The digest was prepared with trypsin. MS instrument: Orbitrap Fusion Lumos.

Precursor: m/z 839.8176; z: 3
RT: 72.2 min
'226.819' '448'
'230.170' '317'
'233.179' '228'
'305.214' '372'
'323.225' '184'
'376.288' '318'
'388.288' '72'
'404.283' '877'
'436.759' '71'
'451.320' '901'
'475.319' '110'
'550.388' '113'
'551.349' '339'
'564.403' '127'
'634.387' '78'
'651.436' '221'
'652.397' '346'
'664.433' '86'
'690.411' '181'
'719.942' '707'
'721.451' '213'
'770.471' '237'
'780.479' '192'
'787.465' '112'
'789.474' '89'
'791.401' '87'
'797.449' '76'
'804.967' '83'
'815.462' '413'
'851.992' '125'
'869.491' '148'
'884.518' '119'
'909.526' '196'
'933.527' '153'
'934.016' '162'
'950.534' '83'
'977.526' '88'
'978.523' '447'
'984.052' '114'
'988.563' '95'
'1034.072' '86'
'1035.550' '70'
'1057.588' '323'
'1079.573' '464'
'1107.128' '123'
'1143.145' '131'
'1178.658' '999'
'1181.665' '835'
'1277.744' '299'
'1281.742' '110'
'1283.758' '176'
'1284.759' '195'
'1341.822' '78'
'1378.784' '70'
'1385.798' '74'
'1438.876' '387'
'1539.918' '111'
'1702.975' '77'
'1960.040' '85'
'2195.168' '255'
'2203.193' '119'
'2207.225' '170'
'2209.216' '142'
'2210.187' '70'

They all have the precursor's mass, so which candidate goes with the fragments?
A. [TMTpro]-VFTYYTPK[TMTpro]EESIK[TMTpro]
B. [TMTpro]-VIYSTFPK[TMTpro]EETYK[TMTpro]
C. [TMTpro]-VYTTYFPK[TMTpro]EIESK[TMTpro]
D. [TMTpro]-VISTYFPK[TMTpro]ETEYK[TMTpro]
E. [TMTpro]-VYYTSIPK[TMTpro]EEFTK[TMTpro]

A fits best. The number of matched b and y ions is 26 for A, 4 for B, 12 for C, 4 for D and 4 for E.

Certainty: near certain, 99%
Ion assignments: y1 (451.320), b1 (404.283), y7²⁺ (719.942), b6 (1079.573), b5 (978.523), b4 (815.462), y7 (1438.876), whole tag (305.214), b3 (652.397), b2 (551.349), y12²⁺ (1057.588), a1 (376.288), y8²⁺ (770.471), y3 (651.436), y5 (909.526), y4 (780.479), b10²⁺ (934.016), y10²⁺ (933.527), b9²⁺ (869.491), y2 (564.403), y9²⁺ (851.992), y11²⁺ (984.052), a4 (787.465), y8 (1539.918), int. PK[TMTpro]EESI (988.563), b11²⁺ (977.526), b12²⁺ (1034.072), b8²⁺ (804.967), a5 (950.534), b3-H2O (634.387), y6 (1341.822), y9 (1702.975), b4-H2O (797.449)